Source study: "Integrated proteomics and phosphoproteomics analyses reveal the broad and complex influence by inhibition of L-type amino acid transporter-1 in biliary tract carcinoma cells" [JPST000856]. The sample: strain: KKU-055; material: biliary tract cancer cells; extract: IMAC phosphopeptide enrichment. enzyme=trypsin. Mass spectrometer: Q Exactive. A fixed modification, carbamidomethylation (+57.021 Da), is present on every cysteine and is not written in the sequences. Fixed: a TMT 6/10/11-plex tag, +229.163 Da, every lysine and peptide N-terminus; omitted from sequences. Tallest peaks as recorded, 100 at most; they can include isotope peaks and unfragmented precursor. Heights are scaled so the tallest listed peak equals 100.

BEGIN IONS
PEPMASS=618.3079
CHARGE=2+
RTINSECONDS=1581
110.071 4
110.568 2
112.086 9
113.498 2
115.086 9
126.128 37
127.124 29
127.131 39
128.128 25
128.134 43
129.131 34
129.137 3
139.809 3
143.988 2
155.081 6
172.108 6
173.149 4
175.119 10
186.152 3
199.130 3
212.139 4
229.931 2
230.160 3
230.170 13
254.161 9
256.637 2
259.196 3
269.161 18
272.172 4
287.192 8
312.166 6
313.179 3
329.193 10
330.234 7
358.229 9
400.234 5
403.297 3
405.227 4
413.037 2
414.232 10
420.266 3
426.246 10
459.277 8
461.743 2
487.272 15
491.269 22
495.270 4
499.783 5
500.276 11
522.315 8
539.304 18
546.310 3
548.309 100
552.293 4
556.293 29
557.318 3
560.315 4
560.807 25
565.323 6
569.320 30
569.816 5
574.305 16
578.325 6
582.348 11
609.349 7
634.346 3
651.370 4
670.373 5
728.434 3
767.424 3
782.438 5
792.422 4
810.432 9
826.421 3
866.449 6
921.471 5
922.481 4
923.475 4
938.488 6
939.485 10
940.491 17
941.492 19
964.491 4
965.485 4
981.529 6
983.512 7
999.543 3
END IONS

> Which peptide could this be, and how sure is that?
- GAES(+79.97)PRPGR (confident, 99%)

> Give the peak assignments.
y1 at 175.119; y3 at 329.193; y5 at 582.348; b1 at 287.192; b2 at 358.229; b3 at 487.272; y3-NH3 at 312.166; y5-NH3 at 565.323; y6-H3PO4 at 651.370; b4-H3PO4 at 556.293; b6-H3PO4++ at 405.227; a1 at 259.196; a2 at 330.234; a3 at 459.277; precursor-H3PO4++ at 569.320; immonium R-NH3 at 112.086; whole tag at 230.170; reporter at 126.128; reporter at 127.124; reporter at 127.131; reporter at 128.128; reporter at 128.134; reporter at 129.131; reporter at 129.137

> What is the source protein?
Isoform 2 of Antigen peptide transporter 1 (TAP1, Q03518-2), residues 44 to 52.

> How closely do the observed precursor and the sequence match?
Referenced to the computed m/z of 618.3084, the error is -0.8 ppm.